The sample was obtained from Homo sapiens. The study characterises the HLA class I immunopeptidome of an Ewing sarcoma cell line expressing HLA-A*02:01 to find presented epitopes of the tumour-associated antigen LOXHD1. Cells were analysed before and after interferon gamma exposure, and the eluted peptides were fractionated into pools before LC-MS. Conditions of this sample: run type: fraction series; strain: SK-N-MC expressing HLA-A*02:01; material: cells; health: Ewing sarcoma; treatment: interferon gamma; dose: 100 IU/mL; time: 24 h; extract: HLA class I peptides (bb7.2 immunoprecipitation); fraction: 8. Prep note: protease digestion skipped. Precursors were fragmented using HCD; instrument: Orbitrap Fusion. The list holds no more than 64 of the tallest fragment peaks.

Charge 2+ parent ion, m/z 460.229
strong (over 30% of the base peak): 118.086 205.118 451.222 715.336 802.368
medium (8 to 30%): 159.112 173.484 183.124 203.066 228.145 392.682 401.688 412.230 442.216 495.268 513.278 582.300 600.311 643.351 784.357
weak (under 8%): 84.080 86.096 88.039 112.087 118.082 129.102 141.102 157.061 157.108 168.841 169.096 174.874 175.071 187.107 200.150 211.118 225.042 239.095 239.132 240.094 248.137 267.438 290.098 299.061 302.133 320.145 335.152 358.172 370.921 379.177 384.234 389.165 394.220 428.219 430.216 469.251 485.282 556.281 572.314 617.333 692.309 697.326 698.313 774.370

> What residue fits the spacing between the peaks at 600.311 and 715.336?
With a residue mass of 115.027, aspartate (D) matches the gap of 115.025.

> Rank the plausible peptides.
RAPSTSDSV
Reliability: 0.99

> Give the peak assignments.
88.039 Imm-D, 112.087 Imm-R-NH3, 118.086 y1, 141.102 int(AP-CO), 169.096 int(AP), 175.071 int(SD-CO), 187.107 y2-H2O, 200.150 a2, 203.066 int(SD), 205.118 y2, 211.118 b2-NH3, 228.145 b2, 248.137 b5-H2O++, 290.098 int(SDS), 302.133 y3-H2O, 320.145 y3, 358.172 b7++, 384.234 a4, 389.165 y4-H2O, 392.682 b8-H2O++, 394.220 b4-H2O, 401.688 b8++, 412.230 b4, 451.222 precursor-H2O++, 485.282 a5, 495.268 b5-H2O, 513.278 b5, 572.314 a6, 582.300 b6-H2O, 600.311 b6, 692.309 y7, 697.326 b7-H2O, 698.313 b7-NH3, 715.336 b7, 774.370 a8, 784.357 b8-H2O, 802.368 b8